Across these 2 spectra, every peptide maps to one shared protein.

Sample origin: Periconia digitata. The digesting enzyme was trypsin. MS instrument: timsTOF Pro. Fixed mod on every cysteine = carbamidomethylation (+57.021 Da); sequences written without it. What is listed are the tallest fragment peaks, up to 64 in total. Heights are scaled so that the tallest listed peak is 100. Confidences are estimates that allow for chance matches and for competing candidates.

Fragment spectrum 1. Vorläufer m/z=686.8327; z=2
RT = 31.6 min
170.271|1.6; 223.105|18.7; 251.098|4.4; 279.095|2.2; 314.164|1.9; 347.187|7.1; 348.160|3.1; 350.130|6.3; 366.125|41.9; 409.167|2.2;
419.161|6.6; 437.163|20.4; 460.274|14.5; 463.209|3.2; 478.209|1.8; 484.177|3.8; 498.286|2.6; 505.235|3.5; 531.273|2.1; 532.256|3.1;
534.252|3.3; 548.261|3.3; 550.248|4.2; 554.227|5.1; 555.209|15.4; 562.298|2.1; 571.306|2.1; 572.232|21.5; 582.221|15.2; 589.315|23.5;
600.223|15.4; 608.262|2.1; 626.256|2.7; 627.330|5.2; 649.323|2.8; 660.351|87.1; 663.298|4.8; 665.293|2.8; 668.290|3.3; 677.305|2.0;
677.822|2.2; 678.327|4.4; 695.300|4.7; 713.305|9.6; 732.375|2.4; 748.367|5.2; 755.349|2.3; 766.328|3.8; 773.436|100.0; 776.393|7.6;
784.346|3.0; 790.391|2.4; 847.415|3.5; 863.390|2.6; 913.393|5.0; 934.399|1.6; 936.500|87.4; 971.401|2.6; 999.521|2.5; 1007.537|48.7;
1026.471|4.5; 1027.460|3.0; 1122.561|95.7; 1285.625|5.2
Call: SYDAYLAELAEK (99%)
Interpreted peaks: y7 at 773.44, y10 at 1122.56, y8 at 936.50, y6 at 660.35, y9 at 1007.54, b3 at 366.13, y5 at 589.32, a5 at 572.23, b4 at 437.16, a2 at 223.11, b5 at 600.22, b5-18 at 582.22, y4 at 460.27, b6 at 713.31, y3 at 347.19, int. YDA at 350.13, y11 at 1285.63, b8 at 913.39, b6-18 at 695.30, b9 at 1026.47, b2 at 251.10, p-17^2 at 678.33, b7-18 at 766.33, b7 at 784.35, int. YD at 279.10, a4 at 409.17, p-18^2 at 677.82, y5-18 at 571.31

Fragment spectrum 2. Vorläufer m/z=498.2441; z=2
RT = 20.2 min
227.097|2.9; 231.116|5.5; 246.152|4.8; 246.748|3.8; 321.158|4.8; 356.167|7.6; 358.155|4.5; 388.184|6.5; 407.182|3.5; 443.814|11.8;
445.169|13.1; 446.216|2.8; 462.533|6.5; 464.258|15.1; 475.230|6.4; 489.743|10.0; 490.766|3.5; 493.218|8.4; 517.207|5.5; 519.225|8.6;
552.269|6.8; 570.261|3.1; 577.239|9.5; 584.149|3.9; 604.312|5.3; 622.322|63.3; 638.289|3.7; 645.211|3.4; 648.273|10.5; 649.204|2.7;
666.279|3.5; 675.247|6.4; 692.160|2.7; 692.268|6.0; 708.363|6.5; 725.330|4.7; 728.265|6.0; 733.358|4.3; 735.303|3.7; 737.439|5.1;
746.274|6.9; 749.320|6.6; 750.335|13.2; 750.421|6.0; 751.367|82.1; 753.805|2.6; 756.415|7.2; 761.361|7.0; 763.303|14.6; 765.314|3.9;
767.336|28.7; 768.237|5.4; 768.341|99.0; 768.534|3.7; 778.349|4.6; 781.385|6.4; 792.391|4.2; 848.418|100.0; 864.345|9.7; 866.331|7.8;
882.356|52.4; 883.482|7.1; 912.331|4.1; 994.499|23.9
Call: FPEGTAFAR (99%)
Interpreted peaks: y8 at 848.42, y7 at 751.37, y6 at 622.32, y4 at 464.26, b7 at 750.34, y6-18 at 604.31, y2 at 246.15, y7-18 at 733.36

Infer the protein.
Hyaluronan/mRNA-binding protein domain-containing protein (PDIGIT_LOCUS6114, A0A9W4XIP1).

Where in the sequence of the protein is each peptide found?
SYDAYLAELAEK (177-188), FPEGTAFAR (207-215).

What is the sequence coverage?
Of 318 residues, they cover 21 (7%).